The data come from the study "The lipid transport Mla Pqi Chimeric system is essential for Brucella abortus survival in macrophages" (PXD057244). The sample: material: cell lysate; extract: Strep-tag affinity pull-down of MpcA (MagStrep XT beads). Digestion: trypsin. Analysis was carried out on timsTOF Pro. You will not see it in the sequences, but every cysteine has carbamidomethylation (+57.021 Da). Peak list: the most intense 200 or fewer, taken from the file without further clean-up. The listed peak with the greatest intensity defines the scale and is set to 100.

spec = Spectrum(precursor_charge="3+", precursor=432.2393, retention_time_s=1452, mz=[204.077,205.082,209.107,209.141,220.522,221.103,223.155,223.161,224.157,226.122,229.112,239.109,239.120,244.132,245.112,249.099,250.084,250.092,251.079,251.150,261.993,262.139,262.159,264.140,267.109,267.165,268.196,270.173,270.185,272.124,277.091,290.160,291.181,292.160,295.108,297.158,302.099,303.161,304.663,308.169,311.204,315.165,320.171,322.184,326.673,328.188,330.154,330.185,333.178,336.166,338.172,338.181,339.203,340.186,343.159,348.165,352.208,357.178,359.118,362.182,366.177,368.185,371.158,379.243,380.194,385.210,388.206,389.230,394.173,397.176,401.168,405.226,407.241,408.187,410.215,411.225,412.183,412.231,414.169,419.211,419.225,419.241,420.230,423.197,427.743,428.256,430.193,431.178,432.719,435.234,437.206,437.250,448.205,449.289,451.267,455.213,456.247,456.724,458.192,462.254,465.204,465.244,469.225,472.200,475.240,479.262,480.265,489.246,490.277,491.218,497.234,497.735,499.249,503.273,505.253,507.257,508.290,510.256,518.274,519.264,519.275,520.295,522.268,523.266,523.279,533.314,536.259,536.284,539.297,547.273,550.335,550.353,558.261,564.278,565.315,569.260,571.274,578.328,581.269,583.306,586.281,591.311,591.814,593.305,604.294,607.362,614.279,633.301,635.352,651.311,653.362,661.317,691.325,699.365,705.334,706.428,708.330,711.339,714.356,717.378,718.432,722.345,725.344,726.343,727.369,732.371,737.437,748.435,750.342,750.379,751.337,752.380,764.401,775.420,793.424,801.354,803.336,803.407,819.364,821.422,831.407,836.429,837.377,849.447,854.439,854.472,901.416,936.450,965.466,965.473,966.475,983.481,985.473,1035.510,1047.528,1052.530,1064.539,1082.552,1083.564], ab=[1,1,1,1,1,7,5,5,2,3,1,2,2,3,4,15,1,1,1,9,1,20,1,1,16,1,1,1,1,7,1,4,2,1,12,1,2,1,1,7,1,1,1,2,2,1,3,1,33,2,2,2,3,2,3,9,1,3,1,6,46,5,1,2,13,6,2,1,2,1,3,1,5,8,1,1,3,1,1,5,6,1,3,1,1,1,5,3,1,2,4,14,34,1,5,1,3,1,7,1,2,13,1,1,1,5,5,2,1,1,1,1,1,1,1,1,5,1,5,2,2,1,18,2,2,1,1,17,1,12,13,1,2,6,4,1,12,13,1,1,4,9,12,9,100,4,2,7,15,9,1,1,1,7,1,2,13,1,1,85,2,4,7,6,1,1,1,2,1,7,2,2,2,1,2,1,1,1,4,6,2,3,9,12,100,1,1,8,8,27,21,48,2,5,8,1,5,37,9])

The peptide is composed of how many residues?
Residues: 12.

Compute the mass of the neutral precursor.
1293.696 Da, i.e. (m/z − 1.00728) × 3.

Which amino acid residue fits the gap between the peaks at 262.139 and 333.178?
The residue matching the gap of 71.039 is alanine (A), residue mass 71.037.

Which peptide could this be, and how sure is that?
IVVEHLGVDADK
Confidence: 99%

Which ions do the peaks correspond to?
* 223.16 = int. HL-CO
* 244.13 = y2-H2O
* 245.11 = y2-NH3
* 249.10 = int. EH-H2O
* 251.15 = int. HL
* 262.14 = y2
* 267.11 = int. EH
* 272.12 = int. GVD
* 302.10 = int. DAD
* 315.17 = y3-H2O
* 328.19 = int. VVE
* 333.18 = y3
* 343.16 = int. GVDA
* 348.17 = int. VEH-H2O
* 362.18 = int. EHL-H2O
* 366.18 = int. VEH
* 380.19 = int. EHL
* 385.21 = int. LGVD
* 401.17 = int. VDAD
* 407.24 = int. HLGV
* 419.21 = y8-NH3++
* 430.19 = y4-H2O
* 448.21 = y4
* 465.24 = int. VVEH
* 479.26 = int. VEHL
* 547.27 = y5
* 550.34 = a5
* 578.33 = b5
* 586.28 = y6-H2O
* 591.31 = y11++
* 591.81 = y11++ isotope
* 604.29 = y6
* 699.37 = y7-H2O
* 717.38 = y7
* 748.44 = b7
* 836.43 = y8-H2O
* 854.44 = y8
* 965.47 = y9-H2O
* 983.48 = y9
* 1064.54 = y10-H2O
* 1082.55 = y10
* 1083.56 = y10 isotope

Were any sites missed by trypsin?
Missed sites: 0.

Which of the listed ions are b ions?
b5 and b7.